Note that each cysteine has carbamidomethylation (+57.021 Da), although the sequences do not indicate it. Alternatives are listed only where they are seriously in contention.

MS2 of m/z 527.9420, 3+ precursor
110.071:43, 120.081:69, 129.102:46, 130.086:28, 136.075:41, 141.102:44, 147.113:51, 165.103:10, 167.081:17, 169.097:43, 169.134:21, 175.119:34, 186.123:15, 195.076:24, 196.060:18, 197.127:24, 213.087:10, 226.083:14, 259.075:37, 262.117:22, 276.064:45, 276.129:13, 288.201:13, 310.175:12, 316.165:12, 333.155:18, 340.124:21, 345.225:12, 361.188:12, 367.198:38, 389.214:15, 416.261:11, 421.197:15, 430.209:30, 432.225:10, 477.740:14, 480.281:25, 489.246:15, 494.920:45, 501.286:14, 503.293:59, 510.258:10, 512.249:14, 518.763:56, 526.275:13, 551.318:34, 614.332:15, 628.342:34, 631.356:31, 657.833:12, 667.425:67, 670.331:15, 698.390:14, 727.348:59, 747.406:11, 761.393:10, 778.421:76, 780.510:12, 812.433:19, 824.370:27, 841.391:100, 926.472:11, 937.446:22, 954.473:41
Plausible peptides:
1) VPAFNVINGGSHAGNK (99%)
Chemical formula: C69H108N22O21 | Monoisotopic mass: 1580.8059 Da | Bonds covered: 10 of 15 | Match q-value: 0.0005 | Measured neutral mass: 1580.804 Da | Peptide ends: one end was not made by the enzyme | Order not shown by the fragments: F4-V6, G10-S11, A13-N15
Peaks accounted for:
110.071 Imm-H
120.081 Imm-F
129.102 y1-H2O
130.086 y1-NH3
147.113 y1
169.134 a2
197.127 b2
316.165 int. PAF
333.155 int. AFN
361.188 int. FNV
389.214 y4
421.197 y9(2+)
430.209 int. PAFN
432.225 int. AFNV
477.740 y10(2+)
494.920 y15(3+)
512.249 b5-NH3
518.763 y11-NH3(2+)
526.275 y5
628.342 b6
657.833 y13(2+)
670.331 y7
727.348 y8
824.370 y9-NH3
841.391 y9
937.446 y10-NH3
954.473 y10

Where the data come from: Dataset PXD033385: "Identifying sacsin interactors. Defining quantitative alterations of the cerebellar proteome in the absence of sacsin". Organisms in this study: Homo sapiens and Mus musculus. Sample conditions: strain: C57BL/6; material: cerebellum; genotype: wild type; extract: whole tissue lysate (8 M urea); method: Orbitrap Exploris 480. The protease here was trypsin. Fragmentation: HCD.